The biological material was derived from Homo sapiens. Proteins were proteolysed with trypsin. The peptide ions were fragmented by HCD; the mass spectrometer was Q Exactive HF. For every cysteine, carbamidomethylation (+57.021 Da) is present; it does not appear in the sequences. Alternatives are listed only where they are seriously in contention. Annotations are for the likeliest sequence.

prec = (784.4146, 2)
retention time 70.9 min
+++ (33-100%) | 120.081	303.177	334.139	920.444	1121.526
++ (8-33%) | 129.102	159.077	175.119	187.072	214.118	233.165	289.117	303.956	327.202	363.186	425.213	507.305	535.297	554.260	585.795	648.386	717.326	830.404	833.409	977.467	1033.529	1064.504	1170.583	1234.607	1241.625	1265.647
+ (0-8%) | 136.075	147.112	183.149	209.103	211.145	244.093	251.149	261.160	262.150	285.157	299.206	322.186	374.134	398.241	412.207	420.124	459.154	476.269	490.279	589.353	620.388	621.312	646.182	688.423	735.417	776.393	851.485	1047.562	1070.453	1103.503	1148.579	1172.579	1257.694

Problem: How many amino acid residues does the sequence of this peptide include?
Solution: Length: 16 residues.

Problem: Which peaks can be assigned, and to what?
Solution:
y1	175.119
b3	214.118
a4	299.206
y2	303.177
LAH internal	322.186
b4	327.202
b5	398.241
a6	507.305
b6	535.297
y11²⁺	585.795
a7	620.388
y12²⁺	621.312
b7	648.386
b8	735.417
y7	776.393
y8	833.409
y9	920.444
y10	1033.529
y11	1170.583
y12	1241.625
b14	1265.647

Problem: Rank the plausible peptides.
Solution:
#1 AAALAHISGATSVDQR	very strong